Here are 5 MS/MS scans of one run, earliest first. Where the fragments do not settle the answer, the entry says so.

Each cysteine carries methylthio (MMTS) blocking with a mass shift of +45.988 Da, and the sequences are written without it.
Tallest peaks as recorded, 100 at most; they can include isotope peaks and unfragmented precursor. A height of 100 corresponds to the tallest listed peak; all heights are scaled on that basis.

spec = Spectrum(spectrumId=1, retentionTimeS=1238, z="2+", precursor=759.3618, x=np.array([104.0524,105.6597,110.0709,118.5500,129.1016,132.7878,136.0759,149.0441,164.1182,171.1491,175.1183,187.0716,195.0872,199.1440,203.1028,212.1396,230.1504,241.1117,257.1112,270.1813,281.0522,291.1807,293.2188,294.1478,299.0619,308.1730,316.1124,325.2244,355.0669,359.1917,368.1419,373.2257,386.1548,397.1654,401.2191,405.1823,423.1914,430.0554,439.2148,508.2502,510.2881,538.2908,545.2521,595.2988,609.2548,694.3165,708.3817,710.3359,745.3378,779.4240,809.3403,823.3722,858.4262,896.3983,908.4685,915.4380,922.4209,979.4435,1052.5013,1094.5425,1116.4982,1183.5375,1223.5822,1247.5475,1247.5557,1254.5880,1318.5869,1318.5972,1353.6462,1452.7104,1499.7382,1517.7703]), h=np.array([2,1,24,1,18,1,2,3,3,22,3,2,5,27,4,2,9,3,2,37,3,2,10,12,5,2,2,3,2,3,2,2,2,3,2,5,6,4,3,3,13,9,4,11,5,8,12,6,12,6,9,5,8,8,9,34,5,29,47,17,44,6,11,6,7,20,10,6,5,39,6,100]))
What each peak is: y2 +M[Oxidation]K = 294.1478; y3 +E = 423.1914; y5 +AD = 609.2548; y7 +AE = 809.3403; y8 +L = 922.4209; y9 +G = 979.4435; y10 +H = 1116.4982; y11 +M = 1247.5475; y12 +A = 1318.5869; b2 +VV = 199.1440; b3 +A = 270.1813; b4 +M = 401.2191; b5 +H = 538.2908; b6 +G = 595.2988; b7 +L = 708.3817; b8 +A = 779.4240; b9 +E = 908.4685; b11 +AD = 1094.5425; b12 +E = 1223.5822; y1-H2O = 129.1016; y2-CH4SO = 230.1504; y3-CH4SO = 359.1917; y3-H2O = 405.1823; y7-CH4SO = 745.3378; y8-CH4SO = 858.4262; y9-CH4SO = 915.4380; y10-CH4SO = 1052.5013; y11-CH4SO = 1183.5375; y12-CH4SO = 1254.5880; y13-CH4SO = 1353.6462; a2 = 171.1491; a4 = 373.2257; a5 = 510.2881; int. AD = 187.0716; int. HG = 195.0872; int. HGL = 308.1730; int. EAD = 316.1124; int. AMHG = 397.1654; int. VAMH = 439.2148; imm(M) = 104.0524; imm(H) = 110.0709
ID: VVAMHGLAEADEM[Oxidation]K picked at isotope +1
Conf.: 0.99

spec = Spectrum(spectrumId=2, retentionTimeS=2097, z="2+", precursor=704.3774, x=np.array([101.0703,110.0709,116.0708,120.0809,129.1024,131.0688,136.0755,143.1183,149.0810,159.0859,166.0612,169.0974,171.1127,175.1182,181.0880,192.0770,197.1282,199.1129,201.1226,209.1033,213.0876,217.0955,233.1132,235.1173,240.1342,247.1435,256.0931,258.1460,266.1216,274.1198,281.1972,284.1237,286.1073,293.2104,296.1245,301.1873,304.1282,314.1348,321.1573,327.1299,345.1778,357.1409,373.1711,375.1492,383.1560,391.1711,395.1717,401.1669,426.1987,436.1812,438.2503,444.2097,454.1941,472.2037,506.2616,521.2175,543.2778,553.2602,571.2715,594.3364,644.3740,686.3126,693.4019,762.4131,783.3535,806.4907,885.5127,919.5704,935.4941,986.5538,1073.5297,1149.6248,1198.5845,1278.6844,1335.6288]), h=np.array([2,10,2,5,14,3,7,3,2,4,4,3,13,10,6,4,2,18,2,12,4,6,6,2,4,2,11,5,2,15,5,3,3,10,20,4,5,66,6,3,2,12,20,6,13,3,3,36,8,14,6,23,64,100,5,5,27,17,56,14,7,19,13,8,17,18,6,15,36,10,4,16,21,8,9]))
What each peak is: y3 +GPK = 301.1873; y4 +H = 438.2503; y6 +GV = 594.3364; y7 +V = 693.4019; y8 +L = 806.4907; y9 +L = 919.5704; y1-H2O = 129.1024; a2 = 101.0703; imm(H) = 110.0709
ID: AGN[Deamidated]NMLLVGVHGPK
Conf.: 0.30
Next best: AGNN[Deamidated]MLLVGVHGPK (confidence 0.25); AGNNMLLVGVHGPK picked at isotope +1 (confidence 0.10)
Deamidation and a 13C precursor both add about 1 Da.

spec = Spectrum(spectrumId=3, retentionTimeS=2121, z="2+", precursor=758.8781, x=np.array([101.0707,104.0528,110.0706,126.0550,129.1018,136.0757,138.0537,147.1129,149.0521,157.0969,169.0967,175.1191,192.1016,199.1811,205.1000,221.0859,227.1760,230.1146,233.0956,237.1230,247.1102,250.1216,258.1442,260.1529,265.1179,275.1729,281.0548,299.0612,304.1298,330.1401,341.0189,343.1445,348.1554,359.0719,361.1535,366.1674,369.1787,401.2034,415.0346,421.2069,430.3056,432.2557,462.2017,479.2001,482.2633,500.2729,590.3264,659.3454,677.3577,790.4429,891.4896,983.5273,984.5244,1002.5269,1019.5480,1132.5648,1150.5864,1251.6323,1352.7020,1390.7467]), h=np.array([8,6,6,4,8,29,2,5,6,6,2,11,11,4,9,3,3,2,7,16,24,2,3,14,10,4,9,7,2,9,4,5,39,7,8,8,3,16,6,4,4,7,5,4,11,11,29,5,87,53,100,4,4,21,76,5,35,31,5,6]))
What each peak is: y1 +R = 175.1191; y4 +GSL = 432.2557; y6 +GT = 590.3264; y7 +S = 677.3577; y8 +I = 790.4429; y9 +T = 891.4896; y10 +Q = 1019.5480; y11 +M = 1150.5864; y12 +T = 1251.6323; b2 +YT = 265.1179; b3 +T = 366.1674; y7-H2O = 659.3454; y10-NH3 = 1002.5269; b2-H2O = 247.1102; b3-H2O = 348.1554; b4-H2O = 479.2001; a2 = 237.1230; int. TM-CO = 205.1000; int. QT = 230.1146; int. TM = 233.0956; int. ISG = 258.1442; int. TMQ-H2O = 343.1445; int. TMQ = 361.1535; int. TTMQ = 462.2017; imm(Q) = 101.0707; imm(M) = 104.0528; imm(Y) = 136.0757
ID: YTTMQTISGTGSLR picked at isotope +1
Conf.: 0.99

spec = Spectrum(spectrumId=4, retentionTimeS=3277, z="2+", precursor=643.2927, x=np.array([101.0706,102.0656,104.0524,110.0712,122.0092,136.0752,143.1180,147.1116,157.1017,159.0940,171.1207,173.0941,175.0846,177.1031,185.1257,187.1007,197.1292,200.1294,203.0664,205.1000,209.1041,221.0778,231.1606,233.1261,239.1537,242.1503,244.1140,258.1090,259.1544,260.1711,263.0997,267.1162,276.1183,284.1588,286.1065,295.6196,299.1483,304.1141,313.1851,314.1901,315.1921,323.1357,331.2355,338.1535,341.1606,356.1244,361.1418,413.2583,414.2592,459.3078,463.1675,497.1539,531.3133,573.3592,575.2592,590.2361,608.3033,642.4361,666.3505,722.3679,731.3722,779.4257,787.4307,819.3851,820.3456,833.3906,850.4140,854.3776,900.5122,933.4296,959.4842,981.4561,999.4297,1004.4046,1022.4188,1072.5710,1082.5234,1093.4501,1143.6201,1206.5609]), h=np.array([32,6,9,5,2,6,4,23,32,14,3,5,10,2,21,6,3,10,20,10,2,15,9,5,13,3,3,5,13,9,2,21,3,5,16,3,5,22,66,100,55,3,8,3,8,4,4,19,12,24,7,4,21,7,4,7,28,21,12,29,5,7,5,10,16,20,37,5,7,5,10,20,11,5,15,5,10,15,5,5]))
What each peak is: y1 +K = 147.1116; y3 +AI = 331.2355; y5 +IE = 573.3592; y6 +C = 722.3679; y7 +Q = 850.4140; y8 +M = 981.4561; y9 +T = 1082.5234; b2 +SD = 203.0664; b3 +T = 304.1141; y7-NH3 = 833.3906; b3-H2O = 286.1065; a3 = 276.1183; int. CIEA = 463.1675; imm(Q) = 101.0706; imm(M) = 104.0524
ID: SDTMQCIEAIK picked at isotope +1
Conf.: 0.90

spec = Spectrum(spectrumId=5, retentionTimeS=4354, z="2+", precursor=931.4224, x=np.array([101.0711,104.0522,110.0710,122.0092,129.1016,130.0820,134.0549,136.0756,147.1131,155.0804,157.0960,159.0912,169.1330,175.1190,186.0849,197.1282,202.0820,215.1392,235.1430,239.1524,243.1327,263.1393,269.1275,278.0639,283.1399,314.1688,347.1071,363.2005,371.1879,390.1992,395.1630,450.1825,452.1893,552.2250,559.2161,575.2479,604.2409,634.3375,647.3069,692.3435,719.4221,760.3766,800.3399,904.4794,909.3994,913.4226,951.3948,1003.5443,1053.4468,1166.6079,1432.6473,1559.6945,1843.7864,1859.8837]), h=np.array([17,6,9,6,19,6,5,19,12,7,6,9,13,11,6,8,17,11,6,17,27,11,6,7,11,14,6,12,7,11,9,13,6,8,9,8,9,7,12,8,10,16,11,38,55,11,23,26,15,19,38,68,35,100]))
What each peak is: y1 +R = 175.1190; y3 +TS = 363.2005; y8 = 904.4794; y9 +V = 1003.5443; y10 +Y = 1166.6079; b2 +NS = 202.0820; b3-H2O = 283.1399; imm(Y) = 136.0756
ID: NSVGADCYVADELITSR picked at isotope +3
Conf.: 0.90

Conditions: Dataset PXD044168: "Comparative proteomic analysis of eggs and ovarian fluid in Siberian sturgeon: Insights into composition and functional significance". This one is from Acipenser baerii. Proteins were cut into peptides with trypsin. The spectra were recorded on Orbitrap Exploris 480.